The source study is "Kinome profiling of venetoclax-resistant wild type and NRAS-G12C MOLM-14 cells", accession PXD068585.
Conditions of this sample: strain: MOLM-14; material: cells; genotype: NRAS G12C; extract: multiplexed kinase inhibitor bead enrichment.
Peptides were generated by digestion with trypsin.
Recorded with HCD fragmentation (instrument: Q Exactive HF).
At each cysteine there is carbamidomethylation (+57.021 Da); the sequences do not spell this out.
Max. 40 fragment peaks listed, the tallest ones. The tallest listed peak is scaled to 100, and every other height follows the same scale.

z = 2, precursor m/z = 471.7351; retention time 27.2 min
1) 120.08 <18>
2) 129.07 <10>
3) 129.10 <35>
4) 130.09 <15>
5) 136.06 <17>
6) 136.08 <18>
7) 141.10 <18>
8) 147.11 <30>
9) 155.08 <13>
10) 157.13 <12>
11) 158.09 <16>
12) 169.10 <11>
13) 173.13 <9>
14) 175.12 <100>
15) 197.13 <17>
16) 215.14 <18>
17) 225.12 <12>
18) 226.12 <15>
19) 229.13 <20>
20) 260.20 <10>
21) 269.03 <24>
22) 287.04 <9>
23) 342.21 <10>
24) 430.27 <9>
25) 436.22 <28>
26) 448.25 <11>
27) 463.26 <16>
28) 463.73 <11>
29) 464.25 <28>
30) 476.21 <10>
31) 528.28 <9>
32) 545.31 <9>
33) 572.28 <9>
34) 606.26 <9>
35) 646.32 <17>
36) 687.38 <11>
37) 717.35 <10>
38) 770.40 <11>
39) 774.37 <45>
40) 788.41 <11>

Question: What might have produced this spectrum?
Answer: APGAGLGQ(deam)DR
Probability correct: 95%

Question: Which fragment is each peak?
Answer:
y1 +R: 175.12
y4 +GQ(deam)D: 476.21
y6 +GL: 646.32
y7 +A: 717.35
y8 +G: 774.37
y9++ +P: 436.22
b2 +AP: 169.10
b3 +G: 226.12
y1-NH3: 158.09
a2: 141.10

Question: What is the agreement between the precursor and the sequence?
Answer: The expected m/z is 471.7356, making the error -1.1 ppm.

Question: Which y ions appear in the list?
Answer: y1, y4, y6, y7, y8 and y9.

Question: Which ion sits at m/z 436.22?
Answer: The peak at m/z 436.22 is y9++: the last 9 residues (PGAGLGQDR), charge 2+.

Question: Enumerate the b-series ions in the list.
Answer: b2 and b3.